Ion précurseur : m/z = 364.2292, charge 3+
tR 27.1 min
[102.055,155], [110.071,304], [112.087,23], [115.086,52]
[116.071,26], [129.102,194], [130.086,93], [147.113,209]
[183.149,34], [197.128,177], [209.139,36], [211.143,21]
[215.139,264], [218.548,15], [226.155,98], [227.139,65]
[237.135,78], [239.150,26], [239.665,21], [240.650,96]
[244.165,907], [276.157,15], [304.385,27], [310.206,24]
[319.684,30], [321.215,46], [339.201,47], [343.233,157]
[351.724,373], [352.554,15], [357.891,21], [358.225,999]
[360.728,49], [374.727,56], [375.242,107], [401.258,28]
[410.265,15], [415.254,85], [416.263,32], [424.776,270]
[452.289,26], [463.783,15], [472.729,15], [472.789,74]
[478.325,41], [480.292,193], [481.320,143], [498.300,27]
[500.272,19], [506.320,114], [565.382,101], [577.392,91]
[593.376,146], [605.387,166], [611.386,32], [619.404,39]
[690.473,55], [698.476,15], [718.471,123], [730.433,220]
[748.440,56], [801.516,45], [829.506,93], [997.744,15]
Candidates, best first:
1. ELVRIHVPK, probability 99%
Molecular formula: C50H87N15O12
Precursor error: -0.1 ppm
Share of listed intensity explained: 78%
Organism: Homo sapiens
Observed mass: 1089.666 Da
Peak annotations:
[102.055,155] a1, [110.071,304] immonium H, [112.087,23] immonium R-NH3, [115.086,52] none
[116.071,26] none, [129.102,194] y1-H2O, [130.086,93] y1-NH3, [147.113,209] y1
[183.149,34] none, [197.128,177] internal VP, [209.139,36] internal HV-CO, [211.143,21] none
[215.139,264] a2, [218.548,15] none, [226.155,98] y2-H2O, [227.139,65] y2-NH3
[237.135,78] internal HV, [239.150,26] none, [239.665,21] none, [240.650,96] y4 2+
[244.165,907] y2, [276.157,15] none, [304.385,27] none, [310.206,24] none
[319.684,30] none, [321.215,46] y8 3+, [339.201,47] none, [343.233,157] y3
[351.724,373] none, [352.554,15] none, [357.891,21] none, [358.225,999] precursor-H2O 3+
[360.728,49] none, [374.727,56] b6 2+, [375.242,107] y6 2+, [401.258,28] none
[410.265,15] none, [415.254,85] b7-H2O 2+, [416.263,32] y7-NH3 2+, [424.776,270] y7 2+
[452.289,26] none, [463.783,15] b8-H2O 2+, [472.729,15] none, [472.789,74] b8 2+
[478.325,41] none, [480.292,193] y4, [481.320,143] y8 2+, [498.300,27] b4
[500.272,19] none, [506.320,114] internal VRIH, [565.382,101] none, [577.392,91] none
[593.376,146] y5, [605.387,166] none, [611.386,32] b5, [619.404,39] none
[690.473,55] none, [698.476,15] none, [718.471,123] none, [730.433,220] b6-H2O
[748.440,56] b6, [801.516,45] none, [829.506,93] b7-H2O, [997.744,15] none

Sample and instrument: Derived from Homo sapiens. Digested with trypsin. Fragmentation mode: HCD.